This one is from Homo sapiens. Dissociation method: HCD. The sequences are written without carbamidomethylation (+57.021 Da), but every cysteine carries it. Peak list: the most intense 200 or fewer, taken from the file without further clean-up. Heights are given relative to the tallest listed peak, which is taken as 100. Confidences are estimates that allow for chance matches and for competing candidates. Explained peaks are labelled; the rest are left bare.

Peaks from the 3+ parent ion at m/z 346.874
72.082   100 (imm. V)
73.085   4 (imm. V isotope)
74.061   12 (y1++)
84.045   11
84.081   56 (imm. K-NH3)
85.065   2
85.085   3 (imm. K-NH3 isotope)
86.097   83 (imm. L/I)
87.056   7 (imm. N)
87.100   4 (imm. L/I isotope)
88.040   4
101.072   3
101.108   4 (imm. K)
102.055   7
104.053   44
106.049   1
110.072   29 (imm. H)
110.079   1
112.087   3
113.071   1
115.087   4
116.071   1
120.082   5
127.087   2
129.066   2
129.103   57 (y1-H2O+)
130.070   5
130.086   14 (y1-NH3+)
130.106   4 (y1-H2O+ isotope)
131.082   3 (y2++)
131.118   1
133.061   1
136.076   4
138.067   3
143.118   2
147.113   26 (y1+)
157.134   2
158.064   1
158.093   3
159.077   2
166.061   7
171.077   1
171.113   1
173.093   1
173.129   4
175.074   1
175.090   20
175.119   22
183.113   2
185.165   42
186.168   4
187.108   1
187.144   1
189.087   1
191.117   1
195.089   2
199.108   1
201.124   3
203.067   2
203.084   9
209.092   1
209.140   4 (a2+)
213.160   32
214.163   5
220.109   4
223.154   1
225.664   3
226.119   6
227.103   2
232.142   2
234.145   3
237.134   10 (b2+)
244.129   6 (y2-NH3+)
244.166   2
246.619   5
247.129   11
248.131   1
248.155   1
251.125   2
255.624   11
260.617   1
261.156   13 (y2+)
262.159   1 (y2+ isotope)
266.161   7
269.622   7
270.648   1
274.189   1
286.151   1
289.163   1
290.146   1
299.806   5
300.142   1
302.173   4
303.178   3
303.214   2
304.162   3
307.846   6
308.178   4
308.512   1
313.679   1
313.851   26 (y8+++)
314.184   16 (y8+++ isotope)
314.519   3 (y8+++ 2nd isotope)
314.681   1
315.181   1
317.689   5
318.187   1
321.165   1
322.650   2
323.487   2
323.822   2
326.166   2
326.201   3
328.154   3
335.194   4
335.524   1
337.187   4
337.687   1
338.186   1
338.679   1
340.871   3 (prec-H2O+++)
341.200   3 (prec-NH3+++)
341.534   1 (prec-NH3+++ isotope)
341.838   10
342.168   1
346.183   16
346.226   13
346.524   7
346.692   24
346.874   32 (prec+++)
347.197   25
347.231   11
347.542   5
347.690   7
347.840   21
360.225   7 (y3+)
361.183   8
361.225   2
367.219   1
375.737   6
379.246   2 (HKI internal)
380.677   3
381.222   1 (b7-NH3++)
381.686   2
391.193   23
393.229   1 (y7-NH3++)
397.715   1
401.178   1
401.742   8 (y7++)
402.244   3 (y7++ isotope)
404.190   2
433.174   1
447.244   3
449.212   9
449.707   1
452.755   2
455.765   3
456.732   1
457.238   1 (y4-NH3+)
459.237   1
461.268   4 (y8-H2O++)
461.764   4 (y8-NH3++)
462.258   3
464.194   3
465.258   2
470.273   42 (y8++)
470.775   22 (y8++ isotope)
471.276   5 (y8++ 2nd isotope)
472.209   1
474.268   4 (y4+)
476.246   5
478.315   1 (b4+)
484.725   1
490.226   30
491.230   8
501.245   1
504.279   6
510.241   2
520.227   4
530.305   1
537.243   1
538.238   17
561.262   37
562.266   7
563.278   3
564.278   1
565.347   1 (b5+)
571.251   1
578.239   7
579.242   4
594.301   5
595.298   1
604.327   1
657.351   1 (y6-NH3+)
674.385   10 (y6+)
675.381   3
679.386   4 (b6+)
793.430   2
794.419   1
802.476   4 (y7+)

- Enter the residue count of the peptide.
  The peptide has 9 residues.

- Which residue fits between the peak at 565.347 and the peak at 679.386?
  Delta = 114.039; match: asparagine (N) (residue mass 114.043).

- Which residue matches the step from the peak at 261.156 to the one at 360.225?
  Difference 99.069, in line with valine (V) (residue mass 99.068).

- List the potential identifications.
  VHKISNVNK
Assignment confidence: 0.99